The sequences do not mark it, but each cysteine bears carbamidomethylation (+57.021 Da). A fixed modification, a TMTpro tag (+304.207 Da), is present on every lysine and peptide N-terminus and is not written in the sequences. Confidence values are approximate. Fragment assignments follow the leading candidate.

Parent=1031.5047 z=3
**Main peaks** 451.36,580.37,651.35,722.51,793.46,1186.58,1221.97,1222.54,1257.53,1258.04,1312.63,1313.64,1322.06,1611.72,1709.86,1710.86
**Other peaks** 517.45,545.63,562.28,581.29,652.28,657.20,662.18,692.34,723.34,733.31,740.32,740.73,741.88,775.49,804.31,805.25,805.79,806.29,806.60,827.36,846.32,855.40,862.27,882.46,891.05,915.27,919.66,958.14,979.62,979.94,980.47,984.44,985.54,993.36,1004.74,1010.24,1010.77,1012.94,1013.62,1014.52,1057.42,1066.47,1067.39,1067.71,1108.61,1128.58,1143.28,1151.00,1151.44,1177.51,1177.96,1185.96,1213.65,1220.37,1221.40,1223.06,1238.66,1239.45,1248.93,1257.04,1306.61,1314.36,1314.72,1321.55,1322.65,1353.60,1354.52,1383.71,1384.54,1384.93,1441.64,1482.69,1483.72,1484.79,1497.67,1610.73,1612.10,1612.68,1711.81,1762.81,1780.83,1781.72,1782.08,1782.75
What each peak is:
451.36,y1+
580.37,y2+
651.35,y3+
722.51,y4+
793.46,y5+
979.62,y6+
1108.61,y7+
1312.63,y9+
1383.71,y10+
692.34,y10++
1482.69,y11+
741.88,y11++
517.45,b2+
1066.47,b7+
1353.60,b10+
1497.67,b12+
1610.73,b13+
805.79,b13++
1709.86,b14+
855.40,b14++
1780.83,b15+
891.05,b15++
1057.42,b18++
1151.00,b19++
1185.96,b20++
1221.97,b21++
1257.53,b22++
1322.06,b23++
775.49,y5-H2O+
740.32,b12-H2O++
846.32,b14-H2O++
1762.81,b15-H2O+
581.29,y2+ M+1
652.28,y3+ M+1
723.34,y4+ M+1
1067.39,b7+ M+1
1313.64,y9+ M+1
1354.52,b10+ M+1
1384.54,y10+ M+1
1710.86,b14+ M+1
1781.72,b15+ M+1
Candidate peptides:
1. VLDDDGFGDDSGIVAGM(ox)EWAAAEK, probability 0.99
Chemical formula: C122[13C]14H208N28[15N]4O47S
Theoretical neutral mass: 3091.4941 Da
Protein match: Peptidase S8/S53 domain-containing protein (KY5_3092, A0A291Q8I4)
Residues: 307-330
Protein's organism: Streptomyces formicae
Residues the ladder does not order: V1-L2, D3-F7, G8-D10, S11-G12, G16-M17

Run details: Sample organism: Streptomyces formicae. Recorded for this sample: material: whole-cell biomass; medium: SFM agar; time: 5 days growth. Proteolysis: trypsin. Measured on Orbitrap Eclipse (CID). Fragments were measured at unit resolution, so match them within 0.5 m/z.